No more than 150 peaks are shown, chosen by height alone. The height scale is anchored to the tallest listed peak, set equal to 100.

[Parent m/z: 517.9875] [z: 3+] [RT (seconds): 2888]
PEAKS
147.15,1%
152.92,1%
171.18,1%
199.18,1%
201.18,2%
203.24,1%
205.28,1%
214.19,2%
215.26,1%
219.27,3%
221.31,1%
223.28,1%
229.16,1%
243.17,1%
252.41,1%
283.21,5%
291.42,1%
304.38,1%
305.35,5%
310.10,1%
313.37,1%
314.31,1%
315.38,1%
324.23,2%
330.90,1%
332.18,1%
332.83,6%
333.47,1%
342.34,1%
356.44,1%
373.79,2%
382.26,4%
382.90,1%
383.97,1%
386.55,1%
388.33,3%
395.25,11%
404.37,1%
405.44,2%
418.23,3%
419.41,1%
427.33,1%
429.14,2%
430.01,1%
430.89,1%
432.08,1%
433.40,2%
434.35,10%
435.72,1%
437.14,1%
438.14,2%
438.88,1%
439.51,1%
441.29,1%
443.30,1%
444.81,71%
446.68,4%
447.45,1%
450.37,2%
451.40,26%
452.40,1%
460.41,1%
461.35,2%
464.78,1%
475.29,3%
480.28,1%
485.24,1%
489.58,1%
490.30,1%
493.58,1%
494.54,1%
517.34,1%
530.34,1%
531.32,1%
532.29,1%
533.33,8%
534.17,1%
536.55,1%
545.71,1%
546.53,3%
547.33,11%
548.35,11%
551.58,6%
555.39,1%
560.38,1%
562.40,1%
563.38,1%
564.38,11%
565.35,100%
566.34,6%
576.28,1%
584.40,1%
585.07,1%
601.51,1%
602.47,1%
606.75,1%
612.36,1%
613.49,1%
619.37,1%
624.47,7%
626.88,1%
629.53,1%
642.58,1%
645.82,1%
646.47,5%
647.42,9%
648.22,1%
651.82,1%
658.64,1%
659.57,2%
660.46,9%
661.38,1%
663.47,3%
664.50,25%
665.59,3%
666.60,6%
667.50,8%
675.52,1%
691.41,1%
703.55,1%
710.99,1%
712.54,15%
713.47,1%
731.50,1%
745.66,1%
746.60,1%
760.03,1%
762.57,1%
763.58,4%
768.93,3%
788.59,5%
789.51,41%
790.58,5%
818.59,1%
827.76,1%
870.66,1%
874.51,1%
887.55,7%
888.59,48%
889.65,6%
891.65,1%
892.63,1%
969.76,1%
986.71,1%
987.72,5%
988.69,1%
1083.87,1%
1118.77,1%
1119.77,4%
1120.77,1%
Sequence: [+304.2054]-ELLEVVNK[+304.2054]
Reliability: very strong, 99%
Molecular formula: C56[13C]14H122N16[15N]2O20; Calculated monoisotopic mass: 1550.9493 Da; Mass error: -5.6 ppm; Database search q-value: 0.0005; Order not fixed by the main ion series: none
Fragment matches: 451.40 -> y1 | 565.35 -> y2 | 283.21 -> y2^2+ | 664.50 -> y3 | 332.83 -> y3^2+ | 763.58 -> y4 | 382.26 -> y4^2+ | 434.35 -> b1 | 547.33 -> b2 | 660.46 -> b3 | 789.51 -> b4 | 395.25 -> b4^2+ | 888.59 -> b5 | 444.81 -> b5^2+ | 548.35 -> y2-NH3 | 646.47 -> y3-H2O | 647.42 -> y3-NH3 | 452.40 -> y1 iso1 | 566.34 -> y2 iso1 | 648.22 -> y3-NH3 iso1 | 661.38 -> b3 iso1 | 665.59 -> y3 iso1 | 790.58 -> b4 iso1 | 889.65 -> b5 iso1

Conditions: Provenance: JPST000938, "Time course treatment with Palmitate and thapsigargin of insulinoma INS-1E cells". Species of origin: Rattus rattus. Sample details: material: INS-1E insulinoma cells; strain: INS-1E. Digestion was done with trypsin. Spectra were acquired by CID fragmentation; the instrument was LTQ Orbitrap Velos. Fragment m/z values are accurate only to about 0.5.